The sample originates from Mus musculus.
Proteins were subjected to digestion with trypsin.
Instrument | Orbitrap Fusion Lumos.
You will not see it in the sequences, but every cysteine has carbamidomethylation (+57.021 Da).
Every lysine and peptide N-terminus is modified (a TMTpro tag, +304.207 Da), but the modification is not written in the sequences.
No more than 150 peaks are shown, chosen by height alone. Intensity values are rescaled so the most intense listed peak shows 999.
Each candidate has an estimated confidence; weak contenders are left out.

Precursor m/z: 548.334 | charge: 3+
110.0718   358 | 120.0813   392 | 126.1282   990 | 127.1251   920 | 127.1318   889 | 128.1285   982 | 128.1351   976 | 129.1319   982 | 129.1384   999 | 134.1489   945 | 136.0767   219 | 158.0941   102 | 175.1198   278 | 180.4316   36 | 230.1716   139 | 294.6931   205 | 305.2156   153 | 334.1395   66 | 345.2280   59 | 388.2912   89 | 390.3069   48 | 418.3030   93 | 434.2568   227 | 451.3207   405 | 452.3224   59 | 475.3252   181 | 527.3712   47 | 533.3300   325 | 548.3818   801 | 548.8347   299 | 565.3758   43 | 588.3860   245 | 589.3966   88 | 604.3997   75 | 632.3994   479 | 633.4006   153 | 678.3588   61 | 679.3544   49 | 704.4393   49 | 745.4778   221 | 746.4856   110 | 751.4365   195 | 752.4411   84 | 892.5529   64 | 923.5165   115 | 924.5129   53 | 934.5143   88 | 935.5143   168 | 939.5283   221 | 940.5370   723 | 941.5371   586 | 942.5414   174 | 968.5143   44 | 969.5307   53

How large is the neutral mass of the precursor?
The m/z less the proton mass (1.00728), all multiplied by 3, is 1641.980 Da.

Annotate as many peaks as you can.
y(1) = 451.3207, y(2) = 588.3860, y(2) 2+ = 294.6931, y(3) = 751.4365, b(1) = 434.2568, b(2) = 533.3300, b(3) = 632.3994, b(4) = 745.4778, b(5) = 892.5529, a(3) = 604.3997, imm. H = 110.0718, imm. F = 120.0813, imm. Y = 136.0767, whole tag = 305.2156, reporter ion = 126.1282, reporter ion = 127.1251, reporter ion = 127.1318, reporter ion = 128.1285, reporter ion = 128.1351, reporter ion = 129.1319, reporter ion = 129.1384, reporter ion = 134.1489, y(1) 13C = 452.3224, b(3) 13C = 633.4006, b(4) 13C = 746.4856, y(3) 13C = 752.4411

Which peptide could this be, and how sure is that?
EVVIFYHK (0.99)

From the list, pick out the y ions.
y1, y2 and y3.

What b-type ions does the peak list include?
b1, b2, b3, b4 and b5.

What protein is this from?
Rieske domain-containing protein (Rfesd, Q8K2P6), residues 40 to 47.